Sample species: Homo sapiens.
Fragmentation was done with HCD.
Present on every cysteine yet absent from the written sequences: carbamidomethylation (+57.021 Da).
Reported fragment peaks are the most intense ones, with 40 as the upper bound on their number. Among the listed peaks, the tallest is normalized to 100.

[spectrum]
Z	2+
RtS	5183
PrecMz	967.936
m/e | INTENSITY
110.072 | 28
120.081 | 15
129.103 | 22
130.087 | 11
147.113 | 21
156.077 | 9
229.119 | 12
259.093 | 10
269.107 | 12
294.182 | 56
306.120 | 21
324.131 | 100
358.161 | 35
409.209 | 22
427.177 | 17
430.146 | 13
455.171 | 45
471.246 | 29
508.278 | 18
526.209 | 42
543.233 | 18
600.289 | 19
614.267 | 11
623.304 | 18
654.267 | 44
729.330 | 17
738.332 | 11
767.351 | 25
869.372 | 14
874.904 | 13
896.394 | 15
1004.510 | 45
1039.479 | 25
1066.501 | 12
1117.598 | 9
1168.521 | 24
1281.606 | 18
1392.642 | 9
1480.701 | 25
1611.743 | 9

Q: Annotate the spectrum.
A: 147.113 y1; 294.182 y2; 409.209 y3; 508.278 y4; 623.304 y5; 738.332 y6; 869.372 y7; 1039.479 y9; 1168.521 y10; 1281.606 y11; 1480.701 y13; 1611.743 y14; 874.904 y15 2+; 324.131 b3; 455.171 b4; 526.209 b5; 654.267 b6; 767.351 b7; 896.394 b8; 1066.501 b10; 129.103 y1-H2O; 130.087 y1-NH3; 1392.642 y12-NH3; 306.120 b3-H2O; 427.177 a4; 269.107 internal HM; 110.072 imm(H); 120.081 imm(F)

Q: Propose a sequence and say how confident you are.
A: ADHMAQIEGLMDDVDFK (0.99)

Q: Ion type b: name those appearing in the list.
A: b3, b4, b5, b6, b7, b8 and b10.

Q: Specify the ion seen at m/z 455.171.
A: m/z 455.171 is labelled b4, which refers to the first 4 residues (ADHM), charge 1+.